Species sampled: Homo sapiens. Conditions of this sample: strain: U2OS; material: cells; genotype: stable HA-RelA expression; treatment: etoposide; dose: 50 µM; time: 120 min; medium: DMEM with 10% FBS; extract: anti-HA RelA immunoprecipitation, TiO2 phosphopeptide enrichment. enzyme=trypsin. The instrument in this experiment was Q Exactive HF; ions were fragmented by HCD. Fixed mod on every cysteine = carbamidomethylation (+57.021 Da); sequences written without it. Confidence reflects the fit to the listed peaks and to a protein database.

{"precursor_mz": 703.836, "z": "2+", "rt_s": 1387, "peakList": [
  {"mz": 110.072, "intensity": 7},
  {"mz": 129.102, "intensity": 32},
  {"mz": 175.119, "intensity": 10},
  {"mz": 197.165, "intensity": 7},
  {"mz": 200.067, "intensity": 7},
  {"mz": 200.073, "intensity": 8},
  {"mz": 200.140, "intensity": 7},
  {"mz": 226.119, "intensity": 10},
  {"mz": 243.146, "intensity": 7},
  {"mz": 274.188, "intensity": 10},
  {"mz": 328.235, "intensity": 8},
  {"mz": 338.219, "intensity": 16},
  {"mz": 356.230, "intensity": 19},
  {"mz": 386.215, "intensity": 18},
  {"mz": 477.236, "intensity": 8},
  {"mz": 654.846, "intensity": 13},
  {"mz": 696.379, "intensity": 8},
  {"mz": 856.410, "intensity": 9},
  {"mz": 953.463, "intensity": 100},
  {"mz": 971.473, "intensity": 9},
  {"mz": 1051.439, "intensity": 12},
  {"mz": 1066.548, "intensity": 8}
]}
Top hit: KNIPCAAVS[Phospho]PNR
Conf.: confident, 99%
Chemical formula: C55H96N19O20PS
Theoretical neutral mass: 1405.6537 Da
Explained intensity: 74%
Cleavages seen: 4 of 11
Protein: Krueppel-like factor 10 (KLF10, Q13118)
Measured neutral mass: 1405.657 Da
Marked peaks:
- 175.119: y1
- 386.215: y3
- 1051.439: y9
- 243.146: b2
- 356.230: b3
- 696.379: y7-H3PO4
- 856.410: y8-H3PO4
- 953.463: y9-H3PO4
- 477.236: y9-H3PO4²⁺
- 1066.548: y10-H3PO4
- 226.119: b2-NH3
- 338.219: b3-H2O
- 328.235: a3
- 654.846: precursor-H3PO4²⁺